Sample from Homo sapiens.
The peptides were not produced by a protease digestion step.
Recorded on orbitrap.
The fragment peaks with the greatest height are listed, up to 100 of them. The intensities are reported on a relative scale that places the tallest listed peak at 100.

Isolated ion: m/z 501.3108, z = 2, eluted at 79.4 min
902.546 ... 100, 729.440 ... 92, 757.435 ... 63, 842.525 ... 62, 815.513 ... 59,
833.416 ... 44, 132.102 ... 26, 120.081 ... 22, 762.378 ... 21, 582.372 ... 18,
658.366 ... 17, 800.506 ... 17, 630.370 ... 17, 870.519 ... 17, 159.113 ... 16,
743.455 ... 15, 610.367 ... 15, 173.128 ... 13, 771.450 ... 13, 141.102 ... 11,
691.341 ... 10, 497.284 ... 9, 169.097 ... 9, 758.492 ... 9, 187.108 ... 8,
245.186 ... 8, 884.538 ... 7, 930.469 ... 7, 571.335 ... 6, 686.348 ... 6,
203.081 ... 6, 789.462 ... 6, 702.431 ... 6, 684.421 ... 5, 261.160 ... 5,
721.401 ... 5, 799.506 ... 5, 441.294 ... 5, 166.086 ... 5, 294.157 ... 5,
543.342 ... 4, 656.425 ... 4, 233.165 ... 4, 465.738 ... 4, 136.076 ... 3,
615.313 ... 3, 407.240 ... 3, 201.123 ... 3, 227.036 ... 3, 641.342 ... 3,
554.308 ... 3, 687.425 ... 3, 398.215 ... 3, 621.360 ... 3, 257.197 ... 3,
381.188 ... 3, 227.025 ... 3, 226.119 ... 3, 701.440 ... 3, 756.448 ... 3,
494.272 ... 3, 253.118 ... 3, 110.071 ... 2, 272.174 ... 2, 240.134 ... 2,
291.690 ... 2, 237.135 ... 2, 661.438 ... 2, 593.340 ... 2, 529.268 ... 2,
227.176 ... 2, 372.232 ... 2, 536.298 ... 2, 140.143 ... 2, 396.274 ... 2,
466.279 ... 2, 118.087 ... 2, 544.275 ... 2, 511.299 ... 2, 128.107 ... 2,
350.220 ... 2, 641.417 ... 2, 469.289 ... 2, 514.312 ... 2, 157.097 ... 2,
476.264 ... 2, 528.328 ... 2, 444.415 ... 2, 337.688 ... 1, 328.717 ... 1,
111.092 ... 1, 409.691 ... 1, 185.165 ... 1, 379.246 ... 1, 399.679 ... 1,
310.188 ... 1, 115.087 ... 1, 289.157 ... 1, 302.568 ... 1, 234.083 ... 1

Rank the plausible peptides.
1. VSGPRLFLL (0.99)

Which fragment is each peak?
- 120.081: imm F
- 132.102: y1
- 159.113: a2
- 169.097: b2-H2O
- 187.108: b2
- 226.119: b3-H2O
- 227.176: y2-H2O
- 233.165: internal LF-CO
- 245.186: y2
- 261.160: internal LF
- 398.215: internal SGPR
- 469.289: a5
- 497.284: b5
- 514.312: internal PRLF
- 582.372: a6
- 593.340: b6-NH3
- 610.367: b6
- 661.438: y5
- 729.440: a7
- 757.435: b7
- 758.492: y6
- 815.513: y7
- 842.525: a8
- 870.519: b8
- 884.538: y8-H2O
- 902.546: y8